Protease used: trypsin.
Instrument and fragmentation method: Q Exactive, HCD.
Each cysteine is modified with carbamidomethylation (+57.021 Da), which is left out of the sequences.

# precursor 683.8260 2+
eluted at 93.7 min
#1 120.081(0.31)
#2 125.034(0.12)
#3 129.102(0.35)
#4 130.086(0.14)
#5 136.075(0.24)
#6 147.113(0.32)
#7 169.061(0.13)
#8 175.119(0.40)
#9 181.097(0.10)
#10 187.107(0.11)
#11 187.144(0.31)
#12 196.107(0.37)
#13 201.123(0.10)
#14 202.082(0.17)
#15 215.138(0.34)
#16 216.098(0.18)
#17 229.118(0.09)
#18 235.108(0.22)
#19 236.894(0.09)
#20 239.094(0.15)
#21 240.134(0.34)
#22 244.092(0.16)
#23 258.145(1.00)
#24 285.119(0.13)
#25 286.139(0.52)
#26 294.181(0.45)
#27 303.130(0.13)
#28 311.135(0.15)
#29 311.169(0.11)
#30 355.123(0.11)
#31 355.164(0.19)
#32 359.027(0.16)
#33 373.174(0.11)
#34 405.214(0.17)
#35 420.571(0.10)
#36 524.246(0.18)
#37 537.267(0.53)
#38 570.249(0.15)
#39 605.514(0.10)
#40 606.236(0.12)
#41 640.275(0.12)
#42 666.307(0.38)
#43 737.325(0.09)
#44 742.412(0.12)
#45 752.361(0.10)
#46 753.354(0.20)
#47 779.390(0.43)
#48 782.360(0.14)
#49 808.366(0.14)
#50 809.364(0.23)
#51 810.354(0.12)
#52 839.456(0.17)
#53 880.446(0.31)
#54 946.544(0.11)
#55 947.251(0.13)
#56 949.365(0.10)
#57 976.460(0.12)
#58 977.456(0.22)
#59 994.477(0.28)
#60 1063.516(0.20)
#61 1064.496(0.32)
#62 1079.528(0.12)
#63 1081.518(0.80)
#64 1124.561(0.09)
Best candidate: [Formyl]-TGVSNTLENEFK
Certainty: 0.70
Alternative assignments: T[Formyl]GVSNTLENEFK (prob. 0.15)
Precursor neutral mass: 1365.637 Da
Explained peaks for the leading candidate: 258.145 a3 | 1081.518 y9 | 537.267 y4 | 286.139 b3 | 294.181 y2 | 779.390 y6 | 666.307 y5 | 129.102 y1-H2O | 215.138 int. TL | 147.113 y1 | 1064.496 y9-NH3 | 120.081 Imm-F | 187.144 int. TL-CO | 880.446 y7 | 994.477 y8 | 977.456 y8-NH3 | 1063.516 y9-H2O | 355.164 b4-H2O | 216.098 int. NT | 405.214 y3-H2O | 202.082 int. SN | 244.092 int. EN | 570.249 b6-H2O | 130.086 y1-NH3 | 303.130 int. SNT | 169.061 b2-H2O | 285.119 int. SNT-H2O | 976.460 y8-H2O | 187.107 int. VS | 373.174 b4